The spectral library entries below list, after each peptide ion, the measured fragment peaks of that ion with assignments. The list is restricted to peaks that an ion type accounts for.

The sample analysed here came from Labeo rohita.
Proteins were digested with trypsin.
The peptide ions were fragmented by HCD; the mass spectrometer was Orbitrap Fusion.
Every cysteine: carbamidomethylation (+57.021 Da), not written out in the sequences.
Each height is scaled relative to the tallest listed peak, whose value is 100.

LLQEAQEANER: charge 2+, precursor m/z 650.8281
101.070   28 Imm-Q
175.117   28 y1
199.179   67 a2
200.102   12 internal AQ
227.173   24 b2
230.111   9 internal QE-28
240.097   11 internal QE-18
242.150   10 internal LQ
258.106   29 internal QE
329.142   17 internal QEA
355.230   18 b3
401.173   10 y3-17
418.202   21 y3
489.237   32 y4
528.734   52 y9-18^2
618.279   43 y5
729.309   14 y6-17
746.335   58 y6
817.371   96 y7
929.393   14 y8-17
946.413   100 y8
1074.466   85 y9
Conf.: very high

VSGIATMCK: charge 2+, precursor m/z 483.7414
104.052   15 Imm-M
129.101   100 y1-18
130.085   30 y1-17
133.042   14 Imm-C(cam)
147.111   50 y1
159.111   27 a2
187.107   12 b2
226.117   23 b3-18
307.142   30 y2
539.228   15 y4
610.262   38 y5
780.367   31 y7
867.397   38 y8
Conf.: very high

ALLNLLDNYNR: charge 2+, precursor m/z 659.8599
136.075   27 Imm-Y
157.132   65 a2
175.117   29 y1
185.127   56 b2
200.138   17 internal LN-28
227.175   10 internal LL
228.132   30 internal LN
298.209   18 b3
341.216   18 internal LLN
395.227   17 b4-17
412.250   20 b4
452.223   9 y3
525.335   9 b5
566.265   51 y4
681.290   66 y5
794.374   89 y6
907.455   46 y7
1021.499   100 y8
1134.581   37 y9
Conf.: very high

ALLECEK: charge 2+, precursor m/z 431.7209
102.054   5 Imm-E
129.101   20 y1-18
130.085   7 y1-17
133.042   8 Imm-C(cam)
147.112   16 y1
157.132   100 a2
185.127   25 b2
215.137   5 internal LE-28
243.132   11 internal LE
258.143   8 y2-18
262.084   6 internal EC-28
272.068   5 internal EC-18
276.153   10 y2
290.078   13 internal EC
403.162   11 internal LEC
418.170   4 y3-18
419.160   3 y3-17
436.183   43 y3
532.202   3 internal LECE
547.214   16 y4-18
565.225   37 y4
678.307   75 y5
791.390   7 y6
Conf.: very high

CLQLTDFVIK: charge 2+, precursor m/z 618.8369
101.070   5 Imm-Q
120.080   17 Imm-F
129.101   8 y1-18
130.085   6 y1-17
133.042   12 a1
147.112   12 y1
246.125   100 a2
260.195   13 y2
274.120   26 b2
364.148   6 internal TDF
402.178   21 b3
463.217   6 internal TDFV
473.274   4 y8-18^2
506.332   10 y4
621.357   4 y5
722.403   22 y6
835.485   27 y7
945.535   6 y8-18
946.519   22 y8-17
963.542   35 y8
1076.628   6 y9
Conf.: very high